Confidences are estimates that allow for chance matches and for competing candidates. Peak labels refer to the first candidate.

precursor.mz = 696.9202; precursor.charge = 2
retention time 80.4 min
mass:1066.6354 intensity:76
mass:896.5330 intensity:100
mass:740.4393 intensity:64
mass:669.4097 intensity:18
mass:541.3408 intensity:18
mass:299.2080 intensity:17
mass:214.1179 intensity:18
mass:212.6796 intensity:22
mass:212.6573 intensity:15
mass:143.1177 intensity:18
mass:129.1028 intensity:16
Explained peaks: 541.3408 y5, 669.4097 y6 +Q, 740.4393 y7 +A, 896.5330 y9 +GV, 1066.6354 y11 +GL, 214.1179 b3 +GVG, 129.1028 a2
Likeliest peptide: GVGIGLGVAQGPIVR
Confidence: 0.90
Elemental formula: C62H109N19O17; Calculated monoisotopic mass: 1391.8249 Da; Mass error: +0.7 ppm; Bond coverage: 6 of 14; Neutral mass: 1391.826 Da

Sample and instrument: Origin (species): Microbacterium sp. Conditions of this sample: strain: Viu2A. The sample was digested using trypsin. Mass spectrometer: Q Exactive HF.